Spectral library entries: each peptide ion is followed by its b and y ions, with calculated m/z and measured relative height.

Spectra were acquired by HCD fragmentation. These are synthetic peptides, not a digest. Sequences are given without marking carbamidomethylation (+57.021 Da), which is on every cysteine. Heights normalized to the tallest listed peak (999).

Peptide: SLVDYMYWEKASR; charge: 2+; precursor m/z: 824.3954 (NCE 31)
175.119 110 y1+
201.123 857 b2+
262.151 85 y2+
300.192 116 b3+
333.188 169 y3+
388.706 16 y6++
415.219 257 b4+
461.283 267 y4+
470.238 117 y7++
535.758 83 y8++
578.282 94 b5+
590.326 304 y5+
617.290 238 y9++
674.803 216 y10++
709.323 47 b6+
724.337 344 y11++
776.405 718 y6+
780.879 20 y12++
872.386 36 b7+
939.468 999 y7+
1070.509 788 y8+
1233.572 437 y9+
1348.599 635 y10+
1447.667 225 y11+

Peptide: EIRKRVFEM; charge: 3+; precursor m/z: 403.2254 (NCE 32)
150.058 999 y1+
243.134 52 b2+
342.219 367 b5++
391.753 192 b6++
399.235 89 b3+
465.288 863 b7++
529.809 960 b8++
539.813 76 y8++

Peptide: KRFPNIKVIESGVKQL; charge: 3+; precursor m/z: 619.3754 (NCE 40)
132.102 999 y1+
260.160 224 y2+
285.203 174 b2+
322.187 100 b5++
378.729 122 b6++
388.255 227 y3+
432.272 144 b3+
442.777 465 b7++
492.311 618 b8++
548.853 87 b9++
613.374 113 b10++
631.377 195 y6+
643.367 735 b5+
685.401 233 b12++
756.452 559 b6+
760.420 102 y7+
884.547 369 b7+

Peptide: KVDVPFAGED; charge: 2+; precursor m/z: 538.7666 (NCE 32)
134.045 604 y1+
228.171 52 b2+
263.087 172 y2+
270.163 43 b5++
320.109 195 y3+
343.198 199 b3+
343.697 26 b6++
379.216 154 b7++
391.146 246 y4+
407.727 42 b8++
442.266 854 b4+
538.214 91 y5+
539.319 235 b5+
635.267 999 y6+
686.387 820 b6+
734.336 38 y7+
757.424 566 b7+
814.446 783 b8+
943.488 210 b9+

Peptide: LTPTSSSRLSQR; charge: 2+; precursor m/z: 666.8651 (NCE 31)
175.119 300 y1+
215.139 118 b2+
303.178 42 y2+
390.210 34 y3+
417.233 22 y7++
460.749 20 y8++
503.294 51 y4+
559.799 999 y10++
610.323 186 y11++
830.437 23 b8+
920.491 21 y8+
1030.553 25 b10+
1118.591 86 y10+
1158.611 146 b11+

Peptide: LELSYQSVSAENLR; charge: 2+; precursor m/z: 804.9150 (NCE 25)
175.119 64 y1+
243.134 634 b2+
288.203 30 y2+
356.218 218 b3+
402.246 135 y3+
443.250 151 b4+
502.262 21 y9++
531.289 166 y4+
583.794 93 y10++
602.326 202 y5+
606.313 92 b5+
683.852 379 y12++
689.358 951 y6+
734.372 138 b6+
748.373 23 y13++
788.426 379 y7+
821.404 69 b7+
875.458 999 y8+
920.472 100 b8+
1003.517 822 y9+
1007.504 22 b9+
1166.580 409 y10+
1253.612 466 y11+
1366.696 157 y12+

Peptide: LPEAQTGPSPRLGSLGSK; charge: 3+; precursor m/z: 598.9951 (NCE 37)
147.113 999 y1+
211.144 75 b2+
234.145 715 y2+
291.166 691 y3+
404.250 158 y4+
457.775 177 y9++
491.282 66 y5+
548.304 94 y6+
549.817 323 y11++
578.328 130 y12++
628.852 51 y13++
661.388 92 y7+
728.399 47 y15++
794.404 686 b8+
817.489 53 y8+
914.542 451 y9+
1001.574 158 y10+

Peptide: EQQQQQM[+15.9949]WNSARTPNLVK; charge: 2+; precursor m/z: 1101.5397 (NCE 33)
147.113 301 y1+
246.181 332 y2+
258.108 414 b2+
359.265 313 y3+
386.167 486 b3+
514.226 401 b4+
570.361 999 y5+
642.284 275 b5+
671.409 509 y6+
827.510 633 y7+
844.930 100 y14++
898.547 452 y8+
908.960 284 y15++
972.989 274 y16++
978.953 129 b16++
985.579 730 y9+
1037.018 135 y17++
1099.622 800 y10+
1285.701 729 y11+
1432.737 122 y12+